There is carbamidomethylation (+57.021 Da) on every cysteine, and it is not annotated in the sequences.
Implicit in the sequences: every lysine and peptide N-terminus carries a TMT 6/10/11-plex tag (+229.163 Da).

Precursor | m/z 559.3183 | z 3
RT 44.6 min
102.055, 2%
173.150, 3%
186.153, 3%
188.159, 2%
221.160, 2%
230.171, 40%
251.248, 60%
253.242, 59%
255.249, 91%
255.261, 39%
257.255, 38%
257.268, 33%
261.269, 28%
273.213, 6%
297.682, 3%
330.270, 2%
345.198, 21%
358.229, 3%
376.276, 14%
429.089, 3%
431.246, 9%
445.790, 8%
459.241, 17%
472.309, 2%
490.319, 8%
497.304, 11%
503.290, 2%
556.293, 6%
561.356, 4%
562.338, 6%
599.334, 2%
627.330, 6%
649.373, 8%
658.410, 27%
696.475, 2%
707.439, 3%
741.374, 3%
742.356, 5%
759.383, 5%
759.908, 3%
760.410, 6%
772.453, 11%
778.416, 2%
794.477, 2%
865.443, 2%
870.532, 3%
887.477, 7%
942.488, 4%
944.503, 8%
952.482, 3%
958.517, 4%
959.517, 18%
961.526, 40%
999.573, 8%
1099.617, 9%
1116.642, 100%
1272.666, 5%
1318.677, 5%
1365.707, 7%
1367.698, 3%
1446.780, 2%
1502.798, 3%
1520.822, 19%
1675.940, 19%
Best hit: QRPLSSESGEK - highly likely
Modifications: only the fixed ones; Elemental formula: C65[13C]8H124N18[15N]2O24; Calculated mass: 1674.9306 Da; Mass error: +1.4 ppm; Intensity explained: 14%; Protein: Cell division control protein 42 homolog (A0A3Q2CFM7); Order taken from the database: R2-L4, G9-E10
Explained peaks: {"376.276": "y1", "562.338": "y3", "649.373": "y4", "778.416": "y5", "865.443": "y6", "952.482": "y7", "358.229": "b1", "760.410": "y5-H2O", "497.304": "b2-NH3", "297.682": "b3-NH3(2+)", "707.439": "b4-NH3", "794.477": "b5-NH3", "1675.940": "prec", "102.055": "imm. E", "230.171": "whole tag"}

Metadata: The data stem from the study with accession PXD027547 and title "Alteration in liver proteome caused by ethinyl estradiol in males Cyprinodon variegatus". The sample was prepared from Cyprinodon variegatus. Recorded for this sample: run type: fraction series; material: liver; sex: male; TMT mix: 5 ethinyl estradiol 100 ng/L pools and 5 solvent control (DMSO) pools; time: 7 days exposure. The proteins had been digested by trypsin. Acquisition instrument: LTQ Orbitrap Elite.